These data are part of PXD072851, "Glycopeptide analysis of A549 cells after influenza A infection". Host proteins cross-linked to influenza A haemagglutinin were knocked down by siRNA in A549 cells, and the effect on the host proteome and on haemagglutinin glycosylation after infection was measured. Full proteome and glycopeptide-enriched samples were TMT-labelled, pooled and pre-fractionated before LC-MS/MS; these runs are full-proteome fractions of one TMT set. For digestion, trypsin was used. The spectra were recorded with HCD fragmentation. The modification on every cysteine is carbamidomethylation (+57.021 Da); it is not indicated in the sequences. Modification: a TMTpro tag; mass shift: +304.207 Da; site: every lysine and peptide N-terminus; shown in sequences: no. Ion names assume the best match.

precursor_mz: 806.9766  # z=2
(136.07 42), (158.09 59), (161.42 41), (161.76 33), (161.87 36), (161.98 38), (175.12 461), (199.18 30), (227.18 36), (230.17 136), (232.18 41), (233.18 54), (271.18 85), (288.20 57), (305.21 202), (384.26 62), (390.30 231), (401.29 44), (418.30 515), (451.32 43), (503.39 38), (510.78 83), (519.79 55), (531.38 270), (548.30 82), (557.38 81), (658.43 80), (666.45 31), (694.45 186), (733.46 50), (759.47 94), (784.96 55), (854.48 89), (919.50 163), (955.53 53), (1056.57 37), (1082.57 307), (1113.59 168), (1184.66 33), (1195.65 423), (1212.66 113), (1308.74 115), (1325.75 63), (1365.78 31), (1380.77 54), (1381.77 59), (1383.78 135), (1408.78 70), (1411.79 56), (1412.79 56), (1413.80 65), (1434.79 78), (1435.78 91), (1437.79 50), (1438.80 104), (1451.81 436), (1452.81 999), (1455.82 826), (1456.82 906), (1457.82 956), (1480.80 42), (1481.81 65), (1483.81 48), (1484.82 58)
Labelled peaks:
ion	m/z
y1	175.12
y2	288.20
y3	401.29
y5	557.38
y6	658.43
y7	759.47
y8	919.50
y9	1082.57
y10	1195.65
b1	418.30
b2	531.38
b3	694.45
b4	854.48
b5	955.53
b6	1056.57
b7	1113.59
b8	1212.66
b9	1325.75
y1-NH3	158.09
y2-NH3	271.18
y3-NH3	384.26
a1	390.30
a2	503.39
a3	666.45
a8	1184.66
Imm-Y	136.07
cleaved tag	305.21
Rank 1: LLYCTTGVLLR
Certainty: confident, 99%
Modifications: only the fixed ones | Formula: C67[13C]7H126N16[15N]2O19S | Share of listed intensity explained: 39% | Bonds covered: 10 of 10 | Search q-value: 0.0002 | Residues whose order the peaks leave open: none